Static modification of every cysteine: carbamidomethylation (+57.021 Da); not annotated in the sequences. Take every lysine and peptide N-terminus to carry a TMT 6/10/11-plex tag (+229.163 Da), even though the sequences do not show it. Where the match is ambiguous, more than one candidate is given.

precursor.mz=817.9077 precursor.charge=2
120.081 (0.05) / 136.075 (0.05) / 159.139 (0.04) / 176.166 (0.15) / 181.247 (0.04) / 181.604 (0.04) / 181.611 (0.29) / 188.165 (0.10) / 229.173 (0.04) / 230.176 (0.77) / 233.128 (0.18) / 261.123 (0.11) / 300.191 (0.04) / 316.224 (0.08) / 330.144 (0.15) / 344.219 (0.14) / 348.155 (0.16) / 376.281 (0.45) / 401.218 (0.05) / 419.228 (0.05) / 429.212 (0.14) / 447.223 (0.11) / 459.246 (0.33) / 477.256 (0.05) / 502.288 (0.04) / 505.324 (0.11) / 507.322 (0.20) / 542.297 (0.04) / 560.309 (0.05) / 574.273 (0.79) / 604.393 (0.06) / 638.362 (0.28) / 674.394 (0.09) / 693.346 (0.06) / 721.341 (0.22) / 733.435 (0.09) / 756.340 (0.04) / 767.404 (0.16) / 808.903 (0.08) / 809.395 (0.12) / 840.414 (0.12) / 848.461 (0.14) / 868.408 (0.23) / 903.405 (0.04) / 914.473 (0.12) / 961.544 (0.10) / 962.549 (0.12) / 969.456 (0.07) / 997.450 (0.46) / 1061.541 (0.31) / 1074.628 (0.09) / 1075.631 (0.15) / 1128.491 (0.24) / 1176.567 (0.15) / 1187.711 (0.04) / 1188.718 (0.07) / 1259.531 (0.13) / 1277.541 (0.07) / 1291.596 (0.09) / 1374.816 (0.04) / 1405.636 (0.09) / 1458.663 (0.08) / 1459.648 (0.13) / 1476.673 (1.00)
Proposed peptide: NDDFFEMMK, probability 99%
PTMs: only the fixed ones
Molecular formula: C67[13C]8H113N13[15N]2O21S2
Intensity explained: 48%
Cleavages seen: 8 of 8
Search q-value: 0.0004
From protein: Transcription termination factor Rho (rho, P0AG32)
Residues: 409-417
Measured neutral mass: 1633.801 Da
Cleavage: one end was not made by the enzyme
Residues the ladder does not order: none
Peak labels:
mz,ion
574.273,b3+
997.450,b6+
376.281,y1+
459.246,b2+
1061.541,y6+
638.362,y3+
1128.491,b7+
868.408,b5+
721.341,b4+
507.322,y2+
767.404,y4+
1176.567,y7+
344.219,b1+
1259.531,b8+
809.395,precursor-NH3++
914.473,y5+
840.414,a5+
1291.596,y8+
316.224,a1+
808.903,precursor-H2O++
969.456,a6+
693.346,a4+
120.081,immonium F

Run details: Biological source: Escherichia coli. Sample details: strain: DH5-alpha; material: cell lysate digest; medium: LB broth. Enzyme used for proteolysis: trypsin. For these measurements the instrument was Orbitrap Fusion and fragmentation was done by HCD.